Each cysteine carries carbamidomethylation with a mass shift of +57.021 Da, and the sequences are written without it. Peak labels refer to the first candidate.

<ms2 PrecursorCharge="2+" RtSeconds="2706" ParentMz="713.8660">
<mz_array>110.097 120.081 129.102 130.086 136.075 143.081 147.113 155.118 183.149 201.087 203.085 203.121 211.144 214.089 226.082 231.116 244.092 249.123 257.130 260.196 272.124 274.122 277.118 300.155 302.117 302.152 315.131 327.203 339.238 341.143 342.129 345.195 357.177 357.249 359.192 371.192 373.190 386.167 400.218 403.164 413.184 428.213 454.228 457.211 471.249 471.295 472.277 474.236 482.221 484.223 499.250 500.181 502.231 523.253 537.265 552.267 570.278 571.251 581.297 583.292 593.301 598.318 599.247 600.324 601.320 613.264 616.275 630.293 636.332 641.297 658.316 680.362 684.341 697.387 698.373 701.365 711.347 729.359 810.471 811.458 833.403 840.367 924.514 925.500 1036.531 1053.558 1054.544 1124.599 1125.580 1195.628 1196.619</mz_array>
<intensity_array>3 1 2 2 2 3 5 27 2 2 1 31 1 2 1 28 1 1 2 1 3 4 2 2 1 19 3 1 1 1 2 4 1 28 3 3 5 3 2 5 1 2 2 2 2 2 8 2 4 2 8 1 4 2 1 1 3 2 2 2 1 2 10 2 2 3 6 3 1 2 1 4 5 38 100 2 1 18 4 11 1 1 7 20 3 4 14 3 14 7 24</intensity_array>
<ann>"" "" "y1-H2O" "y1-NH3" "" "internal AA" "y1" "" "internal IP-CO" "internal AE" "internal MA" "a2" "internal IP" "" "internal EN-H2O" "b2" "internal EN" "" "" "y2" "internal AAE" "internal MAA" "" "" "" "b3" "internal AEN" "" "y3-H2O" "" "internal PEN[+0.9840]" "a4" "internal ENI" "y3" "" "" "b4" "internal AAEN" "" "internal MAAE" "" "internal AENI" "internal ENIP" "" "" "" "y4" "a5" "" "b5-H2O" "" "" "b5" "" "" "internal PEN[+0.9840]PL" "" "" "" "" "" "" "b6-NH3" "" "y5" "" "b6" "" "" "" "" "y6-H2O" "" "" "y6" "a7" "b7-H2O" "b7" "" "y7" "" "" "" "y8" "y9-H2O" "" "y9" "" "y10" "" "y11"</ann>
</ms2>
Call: VMAAENIPEN[+0.9840]PLK - confident
Monoisotopic mass: 1425.7174 Da
Precursor mass error: +0.1 ppm
Source protein: Signal transducer and activator of transcription 1-alpha/beta (STAT1, P42224)
Measured neutral mass: 1425.717 Da
Stretches of unproven order: V1-M2

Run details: The analysed material came from Homo sapiens. Digested with trypsin. Precursor fragmentation: HCD.